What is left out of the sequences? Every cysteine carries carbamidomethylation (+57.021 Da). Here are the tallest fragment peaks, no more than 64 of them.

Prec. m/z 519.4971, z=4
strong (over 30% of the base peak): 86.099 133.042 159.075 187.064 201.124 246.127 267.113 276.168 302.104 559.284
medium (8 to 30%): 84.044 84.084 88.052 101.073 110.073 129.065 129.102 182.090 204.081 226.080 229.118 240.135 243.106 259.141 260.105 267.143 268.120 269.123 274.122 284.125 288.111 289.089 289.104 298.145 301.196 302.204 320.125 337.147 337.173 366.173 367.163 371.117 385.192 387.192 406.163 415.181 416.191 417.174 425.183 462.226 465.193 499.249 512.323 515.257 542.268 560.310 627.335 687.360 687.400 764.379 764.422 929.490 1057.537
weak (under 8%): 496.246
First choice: DADIVCICAGANQKPGETR [90%]
Molecular formula: C83H139N27O31S2 | Calculated monoisotopic mass: 2073.9572 Da | Share of listed intensity explained: 37% | Bond coverage: 7 of 18 | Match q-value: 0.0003 | Neutral mass: 2073.959 Da
Ion assignments:
84.04	imm. E-H2O
86.10	imm. L/I
133.04	imm. C(cam)
159.08	a2
259.14	y2-NH3
276.17	y2
284.13	internal PGE
302.10	b3
387.19	y3-H2O
415.18	b4
462.23	y4
496.25	b5-H2O
559.28	y5
929.49	y8
1057.54	y10

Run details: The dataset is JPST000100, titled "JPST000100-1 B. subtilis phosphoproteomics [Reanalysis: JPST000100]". The material is from Bacillus subtilis. Sample details: extract: phosphopeptide enrichment. The digestion used trypsin. Acquisition was done on TripleTOF 5600.